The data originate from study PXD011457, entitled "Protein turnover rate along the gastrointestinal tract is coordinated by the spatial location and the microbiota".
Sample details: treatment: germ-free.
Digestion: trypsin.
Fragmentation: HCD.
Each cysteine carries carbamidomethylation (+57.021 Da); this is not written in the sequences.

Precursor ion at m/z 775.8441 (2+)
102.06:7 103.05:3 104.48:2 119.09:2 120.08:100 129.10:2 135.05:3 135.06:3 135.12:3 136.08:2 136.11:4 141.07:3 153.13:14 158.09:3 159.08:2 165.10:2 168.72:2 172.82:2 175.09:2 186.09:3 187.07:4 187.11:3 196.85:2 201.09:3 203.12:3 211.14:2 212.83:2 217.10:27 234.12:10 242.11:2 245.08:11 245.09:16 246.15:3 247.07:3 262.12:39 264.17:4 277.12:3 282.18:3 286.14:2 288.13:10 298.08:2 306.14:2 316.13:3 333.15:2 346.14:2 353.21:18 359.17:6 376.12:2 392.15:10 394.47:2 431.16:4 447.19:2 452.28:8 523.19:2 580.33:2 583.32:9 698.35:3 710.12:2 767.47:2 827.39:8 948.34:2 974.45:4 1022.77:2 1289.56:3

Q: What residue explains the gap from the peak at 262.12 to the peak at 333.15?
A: Gap of 71.03 observed, consistent with residue mass 71.04 for alanine (A).

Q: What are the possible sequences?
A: FNADEFEDMVAEK[+6.0201]
Match probability: 0.99
Other contenders: none in contention

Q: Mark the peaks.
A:
102.06  imm. E
120.08  imm. F
135.12  y1-H2O
136.11  y1-NH3
153.13  y1
158.09  int(NA-CO)
159.08  int(AD-CO)
186.09  int(NA)
187.07  int(AD)
201.09  int(AE)
234.12  a2
245.08  int(DE)
245.09  b2-NH3
247.07  int(DM)
262.12  b2
264.17  y2-H2O
277.12  int(EF)
282.18  y2
316.13  b3-NH3
333.15  b3
346.14  int(DMV)
353.21  y3
376.12  int(EDM)
392.15  int(DEF)
431.16  b4-NH3
452.28  y4
583.32  y5
698.35  y6
827.39  y7
974.45  y8
1289.56  y11

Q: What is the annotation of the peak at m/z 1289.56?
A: Assignment for m/z 1289.56: y11, i.e. the last 11 residues (ADEFEDMVAEK), charge 1+.

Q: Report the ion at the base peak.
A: That's imm. F at m/z 120.08, in other words the immonium ion of phenylalanine.